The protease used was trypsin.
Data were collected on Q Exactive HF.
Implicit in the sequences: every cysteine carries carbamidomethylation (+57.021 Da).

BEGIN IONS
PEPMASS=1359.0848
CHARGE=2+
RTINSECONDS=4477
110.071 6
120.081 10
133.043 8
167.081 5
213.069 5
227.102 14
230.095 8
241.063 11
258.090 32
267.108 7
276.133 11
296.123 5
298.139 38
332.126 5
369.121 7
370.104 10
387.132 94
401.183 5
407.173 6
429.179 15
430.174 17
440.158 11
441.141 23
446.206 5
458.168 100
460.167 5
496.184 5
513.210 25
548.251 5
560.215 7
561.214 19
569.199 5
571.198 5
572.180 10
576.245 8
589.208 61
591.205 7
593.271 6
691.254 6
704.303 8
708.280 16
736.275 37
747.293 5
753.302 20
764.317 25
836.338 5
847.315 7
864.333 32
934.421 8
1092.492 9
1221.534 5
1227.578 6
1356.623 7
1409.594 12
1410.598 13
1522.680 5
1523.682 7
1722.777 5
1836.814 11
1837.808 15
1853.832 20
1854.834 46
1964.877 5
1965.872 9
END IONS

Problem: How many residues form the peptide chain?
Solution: It has 24 residues.

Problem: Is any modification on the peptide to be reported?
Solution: None.

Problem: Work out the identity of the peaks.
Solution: [(110.071, "immonium H"), (120.081, "immonium F"), (133.043, "a1"), (227.102, "PE internal"), (230.095, "a2"), (258.090, "b2"), (267.108, "HE internal"), (276.133, "FQ internal"), (296.123, "y2"), (298.139, "PEA internal"), (332.126, "EAM internal"), (369.121, "b3-H2O"), (387.132, "b3"), (407.173, "MFQ internal"), (429.179, "PEAM internal"), (430.174, "a4"), (440.158, "b4-H2O"), (458.168, "b4"), (561.214, "a5"), (571.198, "b5-H2O"), (576.245, "PEAMF internal"), (589.208, "b5"), (704.303, "PEAMFQ internal"), (708.280, "a6"), (736.275, "b6"), (747.293, "y6-NH3"), (764.317, "y6"), (836.338, "a7"), (847.315, "b7-NH3"), (864.333, "b7"), (934.421, "y8"), (1092.492, "y10"), (1221.534, "y11"), (1409.594, "y13"), (1410.598, "y13 isotope"), (1522.680, "y14"), (1523.682, "y14 isotope"), (1836.814, "y17-NH3"), (1837.808, "y17-NH3 isotope"), (1853.832, "y17"), (1964.877, "y18-NH3"), (1965.872, "y18-NH3 isotope")]

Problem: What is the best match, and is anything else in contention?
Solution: CPEAMFQPSFLGMESAGIHETTYN
Reliability: confident, 99%